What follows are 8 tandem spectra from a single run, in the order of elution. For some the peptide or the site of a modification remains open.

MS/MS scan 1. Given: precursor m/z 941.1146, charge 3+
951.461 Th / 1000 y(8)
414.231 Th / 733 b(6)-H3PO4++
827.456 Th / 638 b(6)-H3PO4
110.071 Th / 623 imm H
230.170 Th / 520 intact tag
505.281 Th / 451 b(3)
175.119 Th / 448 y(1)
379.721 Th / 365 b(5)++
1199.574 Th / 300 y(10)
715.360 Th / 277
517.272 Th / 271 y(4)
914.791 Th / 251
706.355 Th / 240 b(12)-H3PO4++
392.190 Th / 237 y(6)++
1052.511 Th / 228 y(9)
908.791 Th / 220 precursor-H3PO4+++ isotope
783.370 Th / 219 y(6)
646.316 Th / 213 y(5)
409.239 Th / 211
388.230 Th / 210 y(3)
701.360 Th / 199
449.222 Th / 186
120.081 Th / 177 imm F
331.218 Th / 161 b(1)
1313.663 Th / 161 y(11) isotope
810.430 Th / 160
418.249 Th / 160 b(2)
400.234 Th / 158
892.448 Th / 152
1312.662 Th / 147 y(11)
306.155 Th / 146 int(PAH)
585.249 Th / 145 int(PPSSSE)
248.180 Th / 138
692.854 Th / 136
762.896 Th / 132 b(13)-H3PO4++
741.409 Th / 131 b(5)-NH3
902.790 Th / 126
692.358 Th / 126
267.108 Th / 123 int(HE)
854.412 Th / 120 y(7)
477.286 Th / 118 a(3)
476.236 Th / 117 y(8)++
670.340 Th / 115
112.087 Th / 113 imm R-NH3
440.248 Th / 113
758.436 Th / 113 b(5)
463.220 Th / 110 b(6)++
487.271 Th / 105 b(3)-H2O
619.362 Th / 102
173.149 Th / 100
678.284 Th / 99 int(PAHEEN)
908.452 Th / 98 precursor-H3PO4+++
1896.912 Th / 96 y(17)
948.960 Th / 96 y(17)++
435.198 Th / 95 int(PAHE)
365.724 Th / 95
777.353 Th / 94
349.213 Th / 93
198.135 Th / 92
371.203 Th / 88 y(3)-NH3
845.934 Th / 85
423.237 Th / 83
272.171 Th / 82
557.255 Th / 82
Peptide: [+229.1629]-TSSPRS[+79.9663]PPSSSEIFTPAHEENVR (99%)
Intensity explained: 75%; Observed mass: 2820.322 Da; Residues the ladder does not order: P4-R5, P7-E12, N21-V22

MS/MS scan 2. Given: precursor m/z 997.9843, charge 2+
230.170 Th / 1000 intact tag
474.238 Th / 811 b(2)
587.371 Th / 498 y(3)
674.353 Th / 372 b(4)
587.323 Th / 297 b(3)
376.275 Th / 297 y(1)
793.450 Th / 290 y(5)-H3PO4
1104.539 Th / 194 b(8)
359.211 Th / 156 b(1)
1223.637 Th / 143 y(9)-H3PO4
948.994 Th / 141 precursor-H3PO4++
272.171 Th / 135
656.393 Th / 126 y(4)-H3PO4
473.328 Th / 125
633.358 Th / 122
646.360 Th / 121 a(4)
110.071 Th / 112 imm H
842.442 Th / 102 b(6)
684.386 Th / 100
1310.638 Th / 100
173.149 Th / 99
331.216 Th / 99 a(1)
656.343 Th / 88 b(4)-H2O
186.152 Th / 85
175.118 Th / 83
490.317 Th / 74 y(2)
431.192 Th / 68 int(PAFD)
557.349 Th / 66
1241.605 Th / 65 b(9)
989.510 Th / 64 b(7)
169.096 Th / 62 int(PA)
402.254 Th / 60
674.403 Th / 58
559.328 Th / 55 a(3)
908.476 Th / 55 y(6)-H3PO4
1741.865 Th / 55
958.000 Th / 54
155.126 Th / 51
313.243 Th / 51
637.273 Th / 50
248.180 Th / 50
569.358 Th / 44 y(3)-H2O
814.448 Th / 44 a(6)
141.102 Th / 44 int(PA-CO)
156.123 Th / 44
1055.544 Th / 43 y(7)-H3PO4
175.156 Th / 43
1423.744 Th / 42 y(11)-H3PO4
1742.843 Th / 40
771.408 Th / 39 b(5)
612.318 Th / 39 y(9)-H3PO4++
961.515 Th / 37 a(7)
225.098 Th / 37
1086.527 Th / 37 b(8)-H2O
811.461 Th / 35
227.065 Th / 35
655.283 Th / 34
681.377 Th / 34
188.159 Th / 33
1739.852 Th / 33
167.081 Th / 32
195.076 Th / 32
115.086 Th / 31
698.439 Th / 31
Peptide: [+229.1629]-EDLSPAFDHS[+79.9663]PNK[+229.1629] (99%)
Intensity explained: 76%; Observed mass: 1993.954 Da; Residues the ladder does not order: none

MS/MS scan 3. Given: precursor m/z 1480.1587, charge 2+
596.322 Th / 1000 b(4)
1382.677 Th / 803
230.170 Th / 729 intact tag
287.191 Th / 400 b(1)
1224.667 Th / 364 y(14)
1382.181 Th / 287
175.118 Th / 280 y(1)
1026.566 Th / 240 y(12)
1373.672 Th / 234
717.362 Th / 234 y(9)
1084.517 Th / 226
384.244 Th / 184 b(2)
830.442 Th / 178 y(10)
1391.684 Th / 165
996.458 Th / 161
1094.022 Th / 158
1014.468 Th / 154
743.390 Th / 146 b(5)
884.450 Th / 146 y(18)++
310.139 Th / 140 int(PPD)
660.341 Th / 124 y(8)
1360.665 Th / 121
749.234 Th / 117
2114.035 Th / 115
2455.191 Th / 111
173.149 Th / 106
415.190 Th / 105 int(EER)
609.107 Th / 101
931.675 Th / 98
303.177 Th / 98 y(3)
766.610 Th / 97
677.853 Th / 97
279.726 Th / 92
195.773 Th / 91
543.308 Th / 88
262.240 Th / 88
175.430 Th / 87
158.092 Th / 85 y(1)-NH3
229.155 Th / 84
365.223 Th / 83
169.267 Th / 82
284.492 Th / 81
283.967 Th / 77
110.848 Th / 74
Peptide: [+229.1629]-GPPDFS[+79.9663]S[+79.9663]DEEREPTPVLGSGAAAAGR (70%) or [+229.1629]-GPPDFSS[+79.9663]DEEREPT[+79.9663]PVLGSGAAAAGR (10%) or [+229.1629]-GPPDFS[+79.9663]SDEEREPT[+79.9663]PVLGSGAAAAGR (10%)
Localization is not certain.
Observed mass: 2958.303 Da

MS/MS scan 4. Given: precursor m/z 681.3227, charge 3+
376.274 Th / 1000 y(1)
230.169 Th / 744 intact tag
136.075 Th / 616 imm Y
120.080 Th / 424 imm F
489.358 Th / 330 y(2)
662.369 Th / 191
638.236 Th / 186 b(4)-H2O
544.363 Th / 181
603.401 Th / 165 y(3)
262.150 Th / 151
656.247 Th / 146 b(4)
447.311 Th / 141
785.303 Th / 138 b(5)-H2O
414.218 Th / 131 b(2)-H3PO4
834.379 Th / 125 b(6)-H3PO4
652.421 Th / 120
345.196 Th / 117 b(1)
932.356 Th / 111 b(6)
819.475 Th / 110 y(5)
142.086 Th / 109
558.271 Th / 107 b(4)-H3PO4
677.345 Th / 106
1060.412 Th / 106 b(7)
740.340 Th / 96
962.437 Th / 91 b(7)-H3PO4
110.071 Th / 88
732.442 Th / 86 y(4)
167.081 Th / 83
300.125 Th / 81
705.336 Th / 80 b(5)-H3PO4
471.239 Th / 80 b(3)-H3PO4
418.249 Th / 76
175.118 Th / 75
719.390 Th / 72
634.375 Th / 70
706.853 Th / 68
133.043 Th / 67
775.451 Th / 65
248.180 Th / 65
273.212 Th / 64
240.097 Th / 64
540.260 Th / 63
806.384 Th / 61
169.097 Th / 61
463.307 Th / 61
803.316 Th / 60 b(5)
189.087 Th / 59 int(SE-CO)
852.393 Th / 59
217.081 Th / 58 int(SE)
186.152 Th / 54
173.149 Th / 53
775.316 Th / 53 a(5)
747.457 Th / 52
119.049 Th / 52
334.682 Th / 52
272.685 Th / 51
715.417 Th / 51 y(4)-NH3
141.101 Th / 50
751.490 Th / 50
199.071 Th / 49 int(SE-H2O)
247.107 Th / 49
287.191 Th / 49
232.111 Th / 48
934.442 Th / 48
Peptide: [+229.1629]-DS[+79.9663]GSFEQYSENIK[+229.1629] (99%)
Intensity explained: 64%; Observed mass: 2040.946 Da; Residues the ladder does not order: S2-S4

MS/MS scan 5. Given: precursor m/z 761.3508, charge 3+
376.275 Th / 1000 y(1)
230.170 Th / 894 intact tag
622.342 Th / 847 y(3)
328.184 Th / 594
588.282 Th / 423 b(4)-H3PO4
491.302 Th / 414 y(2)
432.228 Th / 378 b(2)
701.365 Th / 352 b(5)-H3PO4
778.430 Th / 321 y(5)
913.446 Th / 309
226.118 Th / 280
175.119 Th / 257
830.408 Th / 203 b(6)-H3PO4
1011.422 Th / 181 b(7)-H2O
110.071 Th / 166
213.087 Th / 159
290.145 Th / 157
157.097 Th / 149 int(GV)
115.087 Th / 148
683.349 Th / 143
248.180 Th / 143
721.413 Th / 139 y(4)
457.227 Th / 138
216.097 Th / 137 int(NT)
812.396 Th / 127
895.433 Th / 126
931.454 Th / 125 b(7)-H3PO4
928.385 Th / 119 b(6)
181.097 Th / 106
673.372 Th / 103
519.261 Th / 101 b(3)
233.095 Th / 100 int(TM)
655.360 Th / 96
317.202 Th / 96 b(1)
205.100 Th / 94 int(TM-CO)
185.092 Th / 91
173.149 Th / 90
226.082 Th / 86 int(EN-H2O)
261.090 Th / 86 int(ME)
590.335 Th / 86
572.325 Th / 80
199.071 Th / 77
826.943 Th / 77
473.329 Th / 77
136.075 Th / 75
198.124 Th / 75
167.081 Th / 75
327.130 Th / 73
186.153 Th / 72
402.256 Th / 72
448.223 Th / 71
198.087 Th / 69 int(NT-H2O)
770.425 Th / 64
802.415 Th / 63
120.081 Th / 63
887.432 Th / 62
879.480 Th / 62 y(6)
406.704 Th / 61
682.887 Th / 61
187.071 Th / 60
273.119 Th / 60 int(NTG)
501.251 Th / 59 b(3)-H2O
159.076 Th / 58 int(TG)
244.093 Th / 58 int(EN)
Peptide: [+229.1629]-SDSS[+79.9663]LETMENTGVMDK[+229.1629] (95%)
Intensity explained: 59%; Observed mass: 2281.031 Da; Residues the ladder does not order: S4-E6, T7-N10

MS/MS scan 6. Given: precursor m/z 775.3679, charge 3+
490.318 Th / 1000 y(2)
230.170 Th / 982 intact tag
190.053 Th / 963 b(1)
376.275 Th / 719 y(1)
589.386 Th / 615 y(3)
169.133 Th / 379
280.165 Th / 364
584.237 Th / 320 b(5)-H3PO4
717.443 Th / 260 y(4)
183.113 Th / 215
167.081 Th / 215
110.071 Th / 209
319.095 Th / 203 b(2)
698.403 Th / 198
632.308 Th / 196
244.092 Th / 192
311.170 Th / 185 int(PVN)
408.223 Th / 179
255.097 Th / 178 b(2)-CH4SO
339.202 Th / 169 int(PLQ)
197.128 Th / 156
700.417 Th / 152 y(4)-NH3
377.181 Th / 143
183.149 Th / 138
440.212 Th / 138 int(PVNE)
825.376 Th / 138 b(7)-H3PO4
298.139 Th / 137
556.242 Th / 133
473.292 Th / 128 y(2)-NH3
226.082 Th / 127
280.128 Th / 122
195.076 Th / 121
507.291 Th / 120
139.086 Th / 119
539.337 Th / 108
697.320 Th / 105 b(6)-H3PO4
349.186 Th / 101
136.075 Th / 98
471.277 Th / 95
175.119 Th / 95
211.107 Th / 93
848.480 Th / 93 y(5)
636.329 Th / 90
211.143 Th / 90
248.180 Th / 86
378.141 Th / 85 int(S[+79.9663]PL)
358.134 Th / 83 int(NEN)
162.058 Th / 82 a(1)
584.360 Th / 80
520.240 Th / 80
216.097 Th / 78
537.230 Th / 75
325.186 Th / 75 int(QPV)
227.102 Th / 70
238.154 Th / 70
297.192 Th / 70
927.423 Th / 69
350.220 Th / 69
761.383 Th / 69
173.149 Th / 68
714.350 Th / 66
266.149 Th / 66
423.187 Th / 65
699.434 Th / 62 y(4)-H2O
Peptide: [+42.0106]-M[+15.9949]EVS[+79.9663]PLQPVNENMQVNK[+229.1629] (99%)
Intensity explained: 56%; Observed mass: 2323.082 Da; Residues the ladder does not order: V3-N12

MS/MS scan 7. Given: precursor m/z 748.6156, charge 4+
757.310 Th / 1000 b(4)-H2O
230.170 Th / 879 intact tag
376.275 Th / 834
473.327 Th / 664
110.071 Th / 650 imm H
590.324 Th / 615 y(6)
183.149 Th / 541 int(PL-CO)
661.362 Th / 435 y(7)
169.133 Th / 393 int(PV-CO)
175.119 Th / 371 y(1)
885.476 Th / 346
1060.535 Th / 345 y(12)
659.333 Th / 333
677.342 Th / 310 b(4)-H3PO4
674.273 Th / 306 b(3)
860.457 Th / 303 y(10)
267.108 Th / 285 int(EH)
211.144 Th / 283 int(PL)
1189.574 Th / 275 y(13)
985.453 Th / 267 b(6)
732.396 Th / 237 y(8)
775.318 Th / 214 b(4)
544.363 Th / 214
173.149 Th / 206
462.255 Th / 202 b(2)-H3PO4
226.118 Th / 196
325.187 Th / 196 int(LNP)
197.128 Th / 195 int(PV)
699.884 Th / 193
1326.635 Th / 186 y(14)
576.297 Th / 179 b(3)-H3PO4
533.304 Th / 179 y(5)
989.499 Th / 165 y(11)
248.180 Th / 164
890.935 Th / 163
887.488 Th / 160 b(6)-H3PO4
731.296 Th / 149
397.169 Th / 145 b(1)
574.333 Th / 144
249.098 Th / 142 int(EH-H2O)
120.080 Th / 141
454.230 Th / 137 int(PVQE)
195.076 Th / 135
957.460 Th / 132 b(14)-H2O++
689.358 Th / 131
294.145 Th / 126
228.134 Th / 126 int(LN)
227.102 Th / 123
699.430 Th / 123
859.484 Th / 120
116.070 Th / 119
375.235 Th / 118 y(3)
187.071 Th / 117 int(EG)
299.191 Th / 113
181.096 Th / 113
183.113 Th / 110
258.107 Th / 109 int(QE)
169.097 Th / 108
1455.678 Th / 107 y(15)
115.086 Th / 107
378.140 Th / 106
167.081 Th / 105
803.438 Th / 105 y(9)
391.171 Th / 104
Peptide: [+229.1629]-S[+79.9663]YNTPLLNPVQEHEAEGAAAGGTSIR (99%)
Intensity explained: 65%; Observed mass: 2990.433 Da; Residues the ladder does not order: Y2-N3, P5-L6, L7-Q11, G22-T23, S24-I25

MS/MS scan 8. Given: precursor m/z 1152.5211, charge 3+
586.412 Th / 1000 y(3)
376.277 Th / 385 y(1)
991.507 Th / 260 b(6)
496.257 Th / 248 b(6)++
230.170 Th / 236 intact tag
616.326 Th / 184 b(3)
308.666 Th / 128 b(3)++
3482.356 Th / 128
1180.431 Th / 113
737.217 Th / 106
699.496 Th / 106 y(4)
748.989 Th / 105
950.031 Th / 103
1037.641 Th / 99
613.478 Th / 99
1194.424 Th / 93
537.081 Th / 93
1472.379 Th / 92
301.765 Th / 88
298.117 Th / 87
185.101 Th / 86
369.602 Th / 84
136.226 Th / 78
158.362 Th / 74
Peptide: [+229.1629]-RDDFLDLAES[+79.9663]PNASDTEC[+57.0215]S[+79.9663]DEIPLK[+229.1629] (20%) or [+229.1629]-RDDFLDLAES[+79.9663]PNAS[+79.9663]DTEC[+57.0215]SDEIPLK[+229.1629] (15%) or [+229.1629]-RDDFLDLAES[+79.9663]PNASDT[+79.9663]EC[+57.0215]SDEIPLK[+229.1629] (10%) or [+229.1629]-RDDFLDLAESPNAS[+79.9663]DTEC[+57.0215]S[+79.9663]DEIPLK[+229.1629] (5%)
Localization is not certain.
Observed mass: 3454.541 Da

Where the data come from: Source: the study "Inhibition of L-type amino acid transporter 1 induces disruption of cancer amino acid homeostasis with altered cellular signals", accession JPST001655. Source organism: Homo sapiens. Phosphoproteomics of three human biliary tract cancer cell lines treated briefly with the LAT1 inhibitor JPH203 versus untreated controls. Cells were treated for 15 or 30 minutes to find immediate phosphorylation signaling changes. Sample conditions: material: biliary tract cancer cells; strain: KKU-100; time: 15 min; extract: Fe(III)-IMAC phosphopeptide enrichment. The protein sample was treated with trypsin for digestion. Instrument = Q Exactive.